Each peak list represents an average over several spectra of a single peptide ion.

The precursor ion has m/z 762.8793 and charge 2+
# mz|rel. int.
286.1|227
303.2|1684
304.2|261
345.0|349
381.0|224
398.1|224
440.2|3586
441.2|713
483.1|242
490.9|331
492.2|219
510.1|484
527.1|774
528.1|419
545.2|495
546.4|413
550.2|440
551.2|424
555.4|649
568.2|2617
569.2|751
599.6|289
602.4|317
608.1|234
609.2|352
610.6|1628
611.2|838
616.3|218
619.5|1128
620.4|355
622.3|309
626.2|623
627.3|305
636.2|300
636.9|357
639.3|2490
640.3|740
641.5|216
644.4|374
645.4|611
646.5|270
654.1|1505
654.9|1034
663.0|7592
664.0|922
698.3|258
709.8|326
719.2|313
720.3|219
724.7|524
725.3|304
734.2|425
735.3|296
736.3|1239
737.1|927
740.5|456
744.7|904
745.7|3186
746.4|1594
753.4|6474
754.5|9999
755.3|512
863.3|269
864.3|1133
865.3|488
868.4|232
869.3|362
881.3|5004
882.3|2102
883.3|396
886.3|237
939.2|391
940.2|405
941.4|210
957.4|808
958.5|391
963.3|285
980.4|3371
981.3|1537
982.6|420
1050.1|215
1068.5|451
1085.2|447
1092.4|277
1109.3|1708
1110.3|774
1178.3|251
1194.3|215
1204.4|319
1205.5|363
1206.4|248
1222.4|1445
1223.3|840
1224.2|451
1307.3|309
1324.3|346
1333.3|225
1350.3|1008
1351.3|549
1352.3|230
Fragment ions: 286.1: y2-NH3; 303.2: y2; 398.1: b4-H2O; 440.2: y3; 527.1: b5-H2O; 545.2: b5; 550.2: y4-H2O; 568.2: y4; 569.2: y4 isotope; 619.5: y10++; 622.3: y5-NH3; 626.2: b6-H2O; 639.3: y5; 640.3: y5 isotope; 663.0: y11++; 736.3: y6-NH3; 753.4: y6; 864.3: y7-NH3; 865.3: y7-NH3 isotope; 868.4: b8-H2O; 869.3: b8-NH3; 881.3: y7; 882.3: y7 isotope; 886.3: b8; 957.4: b9; 958.5: b9 isotope; 980.4: y8; 981.3: y8 isotope; 1068.5: b10-NH3; 1092.4: y9-NH3; 1109.3: y9; 1110.3: y9 isotope; 1204.4: b11-H2O; 1205.5: b11-NH3; 1206.4: b11-NH3 isotope; 1222.4: b11; 1223.3: b11 isotope
Best match: SLSQEVQNAQHQR
Match confidence: near certain
PTMs: none
Molecular formula: C61H101N23O23
Bonds covered: 10 of 12
Source protein: Cell division protein ZapB (zapB, P0AF36)
Species: Escherichia coli
Residues whose order the peaks leave open: S1-L2, Q12-R13

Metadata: Taxonomy: Escherichia coli. These are CID spectra. Fragment tolerance: 0.5 m/z.